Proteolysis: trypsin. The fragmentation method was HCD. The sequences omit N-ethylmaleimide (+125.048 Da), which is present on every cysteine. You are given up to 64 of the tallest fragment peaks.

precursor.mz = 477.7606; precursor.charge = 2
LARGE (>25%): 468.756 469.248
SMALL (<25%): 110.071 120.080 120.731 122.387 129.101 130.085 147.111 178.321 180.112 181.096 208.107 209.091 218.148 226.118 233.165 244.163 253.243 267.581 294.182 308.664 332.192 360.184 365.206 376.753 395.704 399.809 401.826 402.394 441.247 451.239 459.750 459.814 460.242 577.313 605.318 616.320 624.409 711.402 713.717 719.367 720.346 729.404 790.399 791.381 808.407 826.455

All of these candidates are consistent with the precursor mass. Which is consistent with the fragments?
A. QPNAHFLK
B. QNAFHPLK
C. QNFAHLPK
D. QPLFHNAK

D (QPLFHNAK). For the b and y ions, the match counts are 6 for A, 3 for B, 4 for C and 11 for D.

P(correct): 99%
Assigned peaks:
- y1, 147.111
- y2, 218.148
- y3, 332.192
- y4, 469.248
- y5, 616.320
- y5(2+), 308.664
- y6, 729.404
- y6(2+), 365.206
- y7, 826.455
- b2, 226.118
- b7, 808.407
- y1-H2O, 129.101
- y1-NH3, 130.085
- y4-H2O, 451.239
- b2-H2O, 208.107
- b2-NH3, 209.091
- b5-H2O, 605.318
- b6-H2O, 719.367
- b6-NH3, 720.346
- b6-H2O(2+), 360.184
- b7-H2O, 790.399
- b7-NH3, 791.381
- b7-H2O(2+), 395.704
- precursor-H2O(2+), 468.756
- H immonium, 110.071
- F immonium, 120.080